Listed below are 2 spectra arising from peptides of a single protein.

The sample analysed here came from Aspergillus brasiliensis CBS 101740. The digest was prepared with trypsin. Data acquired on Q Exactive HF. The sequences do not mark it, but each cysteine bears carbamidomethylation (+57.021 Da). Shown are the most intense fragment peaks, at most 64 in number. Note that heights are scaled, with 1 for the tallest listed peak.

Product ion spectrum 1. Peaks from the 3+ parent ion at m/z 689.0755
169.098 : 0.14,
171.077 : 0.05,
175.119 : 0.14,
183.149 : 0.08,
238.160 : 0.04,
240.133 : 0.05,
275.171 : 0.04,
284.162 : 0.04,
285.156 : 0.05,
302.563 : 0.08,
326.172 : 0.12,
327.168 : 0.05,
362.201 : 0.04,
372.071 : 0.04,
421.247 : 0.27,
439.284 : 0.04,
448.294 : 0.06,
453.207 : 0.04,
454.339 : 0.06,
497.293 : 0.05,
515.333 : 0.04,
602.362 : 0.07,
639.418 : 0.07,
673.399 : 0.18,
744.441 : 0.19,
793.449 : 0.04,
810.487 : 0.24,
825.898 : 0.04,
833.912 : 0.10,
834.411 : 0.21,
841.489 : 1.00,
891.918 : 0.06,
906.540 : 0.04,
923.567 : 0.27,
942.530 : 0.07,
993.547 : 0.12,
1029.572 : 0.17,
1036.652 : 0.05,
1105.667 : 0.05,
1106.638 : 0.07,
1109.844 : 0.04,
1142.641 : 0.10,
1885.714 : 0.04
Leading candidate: KLLVGQNGILSTPAASNLIR
Posterior probability: 99%
Interpreted peaks:
169.098 int(PA)
175.119 y1+
240.133 int(PAA)
285.156 int(VGQ)
327.168 int(PAAS)
421.247 y8++
454.339 b4+
515.333 y4+
602.362 y5+
639.418 b6+
673.399 y6+
744.441 y7+
793.449 b8-NH3+
810.487 b8+
841.489 y8+
906.540 b9-NH3+
923.567 b9+
942.530 y9+
1029.572 y10+
1036.652 b10+
1105.667 b11-H2O+
1142.641 y11+

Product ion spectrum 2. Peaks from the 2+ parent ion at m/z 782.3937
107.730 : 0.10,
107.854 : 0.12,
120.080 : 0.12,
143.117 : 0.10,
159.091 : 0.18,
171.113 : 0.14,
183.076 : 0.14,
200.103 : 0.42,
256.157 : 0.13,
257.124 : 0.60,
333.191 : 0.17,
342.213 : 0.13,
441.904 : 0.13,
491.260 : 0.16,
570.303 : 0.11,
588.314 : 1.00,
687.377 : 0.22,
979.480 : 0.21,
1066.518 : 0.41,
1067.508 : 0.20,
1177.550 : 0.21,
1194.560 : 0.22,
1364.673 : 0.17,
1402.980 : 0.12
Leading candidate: AQGLQSYEVPTGWK
Posterior probability: 99%
Interpreted peaks:
143.117 int(GL-CO)
159.091 imm W
171.113 int(GL)
183.076 b2-NH3+
200.103 b2+
257.124 b3+
333.191 y2+
491.260 y4+
570.303 y5-H2O+
588.314 y5+
687.377 y6+
979.480 y8+
1066.518 y9+
1177.550 y10-NH3+
1194.560 y10+
1364.673 y12+

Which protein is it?
Phosphoglucomutase (ASPBRDRAFT_26569, A0A1L9UWS2).

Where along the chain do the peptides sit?
KLLVGQNGILSTPAASNLIR (82-101), AQGLQSYEVPTGWK (337-350).

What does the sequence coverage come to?
The coverage comes to 34 of 555 residues, or 6%.